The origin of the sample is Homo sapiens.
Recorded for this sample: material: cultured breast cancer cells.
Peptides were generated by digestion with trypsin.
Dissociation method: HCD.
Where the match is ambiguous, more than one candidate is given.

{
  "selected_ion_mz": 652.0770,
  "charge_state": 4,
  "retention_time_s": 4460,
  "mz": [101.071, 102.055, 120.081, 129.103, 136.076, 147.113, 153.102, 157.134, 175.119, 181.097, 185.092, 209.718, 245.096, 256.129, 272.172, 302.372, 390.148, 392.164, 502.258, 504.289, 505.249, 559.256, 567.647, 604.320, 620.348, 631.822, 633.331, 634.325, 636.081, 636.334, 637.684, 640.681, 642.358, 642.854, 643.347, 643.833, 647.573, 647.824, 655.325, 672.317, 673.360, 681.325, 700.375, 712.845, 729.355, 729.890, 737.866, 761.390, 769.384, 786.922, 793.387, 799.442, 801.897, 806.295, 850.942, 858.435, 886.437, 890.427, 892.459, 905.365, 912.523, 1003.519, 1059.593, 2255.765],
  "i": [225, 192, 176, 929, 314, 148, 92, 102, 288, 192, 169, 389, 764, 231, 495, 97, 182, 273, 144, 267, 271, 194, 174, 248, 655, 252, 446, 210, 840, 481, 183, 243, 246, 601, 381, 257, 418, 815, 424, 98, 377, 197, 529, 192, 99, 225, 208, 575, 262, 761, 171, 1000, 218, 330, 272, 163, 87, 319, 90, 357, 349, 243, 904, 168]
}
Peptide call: ERM(ox)EDEVKNLTLQLEQESNKR - 99%
Calculated mass: 2604.2813 Da; Protein match: Rho-associated protein kinase 1 (ROCK1, Q13464); Measured neutral mass: 2604.279 Da; Residues whose order the peaks leave open: E1-E6, S18-K20
Marked peaks: {"175.119": "y1+ +R", "504.289": "y4+ +SNK", "633.331": "y5+ +E", "761.390": "y6+ +Q", "890.427": "y7+ +E", "1003.519": "y8+ +L", "502.258": "y8++", "673.360": "y11++ +TLQ", "729.890": "y12++ +L", "786.922": "y13++ +N", "567.647": "y14+++ +K", "806.295": "b6+", "905.365": "b7+ +V", "681.325": "b11++", "737.866": "b12++ +L", "801.897": "b13++ +Q", "858.435": "b14++ +L", "672.317": "b11-H2O++", "729.355": "b12-NH3++", "793.387": "b13-NH3++", "102.055": "a1+", "636.081": "precursor-CH4SO++++", "647.573": "precursor-H2O++++", "647.824": "precursor-NH3++++", "101.071": "imm Q", "636.334": "precursor-CH4SO++++ isotope"}